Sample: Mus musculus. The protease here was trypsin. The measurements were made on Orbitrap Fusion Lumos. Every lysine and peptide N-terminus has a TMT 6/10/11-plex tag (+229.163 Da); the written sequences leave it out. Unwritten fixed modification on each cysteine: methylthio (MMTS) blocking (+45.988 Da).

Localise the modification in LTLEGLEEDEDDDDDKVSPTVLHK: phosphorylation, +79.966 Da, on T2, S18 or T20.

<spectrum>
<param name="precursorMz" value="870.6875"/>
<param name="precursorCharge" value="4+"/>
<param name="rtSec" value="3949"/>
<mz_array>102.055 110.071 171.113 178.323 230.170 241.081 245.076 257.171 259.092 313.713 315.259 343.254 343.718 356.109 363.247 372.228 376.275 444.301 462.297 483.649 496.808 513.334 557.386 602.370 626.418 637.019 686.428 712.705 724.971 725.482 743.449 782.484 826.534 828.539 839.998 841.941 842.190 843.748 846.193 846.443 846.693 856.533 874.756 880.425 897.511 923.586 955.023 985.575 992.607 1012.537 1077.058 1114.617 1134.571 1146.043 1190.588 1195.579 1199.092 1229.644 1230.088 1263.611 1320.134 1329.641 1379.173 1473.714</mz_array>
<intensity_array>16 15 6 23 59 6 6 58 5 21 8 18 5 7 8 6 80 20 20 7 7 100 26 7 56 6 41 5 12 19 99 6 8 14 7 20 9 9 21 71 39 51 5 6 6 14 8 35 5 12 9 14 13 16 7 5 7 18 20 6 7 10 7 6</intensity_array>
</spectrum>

It is S18, and not T20, that fits y6(2+) at 462.297, y5 at 826.534 and y6 at 923.586. The assignment to S18 agrees with b4 at 686.428, b5 at 743.449 and b6 at 856.533, while the assignment to T2 does not. The peptide is LTLEGLEEDEDDDDDKVS(ph)PTVLHK; the site is S18.

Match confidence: very strong
Matched peaks: [(376.275, "y1"), (513.334, "y2"), (257.171, "y2(2+)"), (626.418, "y3"), (313.713, "y3(2+)"), (725.482, "y4"), (363.247, "y4(2+)"), (826.534, "y5"), (923.586, "y6"), (462.297, "y6(2+)"), (343.254, "b1"), (444.301, "b2"), (557.386, "b3"), (686.428, "b4"), (743.449, "b5"), (856.533, "b6"), (985.575, "b7"), (1114.617, "b8"), (1229.644, "b9"), (1473.714, "b11"), (1146.043, "b16(2+)"), (1195.579, "b17(2+)"), (992.607, "y7-98"), (496.808, "y7-98(2+)"), (724.971, "y9-98(2+)"), (782.484, "y10-98(2+)"), (839.998, "y11-98(2+)"), (897.511, "y12-98(2+)"), (955.023, "y13-98(2+)"), (1012.537, "y14-98(2+)"), (1077.058, "y15-98(2+)"), (1134.571, "y16-98(2+)"), (1199.092, "y17-98(2+)"), (1263.611, "y18-98(2+)"), (1230.088, "b18-98(2+)"), (315.259, "a1"), (828.539, "a6"), (846.193, "precursor-98(4+)"), (171.113, "GL internal"), (241.081, "EE-18 internal"), (245.076, "ED internal"), (259.092, "EE internal"), (102.055, "imm E"), (110.071, "imm H"), (230.170, "intact tag"), (846.443, "precursor-98(4+) 13C"), (846.693, "precursor-98(4+) 13C2")]